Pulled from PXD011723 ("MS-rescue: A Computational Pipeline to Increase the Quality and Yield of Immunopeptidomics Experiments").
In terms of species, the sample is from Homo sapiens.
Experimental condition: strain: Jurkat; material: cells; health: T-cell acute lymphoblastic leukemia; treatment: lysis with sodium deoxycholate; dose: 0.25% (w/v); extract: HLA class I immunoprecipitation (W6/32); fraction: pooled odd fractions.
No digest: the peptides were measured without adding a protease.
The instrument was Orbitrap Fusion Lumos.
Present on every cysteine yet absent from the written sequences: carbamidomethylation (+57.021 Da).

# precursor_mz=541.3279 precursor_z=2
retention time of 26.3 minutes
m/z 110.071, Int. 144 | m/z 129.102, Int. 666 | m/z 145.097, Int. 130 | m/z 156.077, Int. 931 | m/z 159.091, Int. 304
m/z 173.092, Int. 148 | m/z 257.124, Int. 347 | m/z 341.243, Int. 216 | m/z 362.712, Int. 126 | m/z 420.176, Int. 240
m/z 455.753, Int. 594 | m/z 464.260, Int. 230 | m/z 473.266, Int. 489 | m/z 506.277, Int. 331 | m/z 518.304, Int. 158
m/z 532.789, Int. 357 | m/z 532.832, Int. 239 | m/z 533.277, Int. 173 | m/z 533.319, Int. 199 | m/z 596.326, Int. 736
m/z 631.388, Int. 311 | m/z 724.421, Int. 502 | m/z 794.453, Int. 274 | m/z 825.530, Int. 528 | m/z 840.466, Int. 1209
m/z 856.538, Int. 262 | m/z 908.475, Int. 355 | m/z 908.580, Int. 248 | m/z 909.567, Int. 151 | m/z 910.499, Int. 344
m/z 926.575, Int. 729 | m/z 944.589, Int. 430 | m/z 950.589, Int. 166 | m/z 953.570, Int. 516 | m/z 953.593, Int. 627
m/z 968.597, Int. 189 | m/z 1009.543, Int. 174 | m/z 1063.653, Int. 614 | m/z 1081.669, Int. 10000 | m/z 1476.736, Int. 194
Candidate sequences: {"KLSQRVITH": "99%"}
Modified residues: none
Precursor mass error: +0.8 ppm
Bonds covered: 3 of 8
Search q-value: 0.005
Protein: T-cell surface antigen CD2 (CD2, P06729)
Protein positions: 166-174
Neutral mass: 1080.641 Da
Identified fragments:
110.071	immonium H
156.077	y1
257.124	y2
825.530	b7
840.466	y7
926.575	b8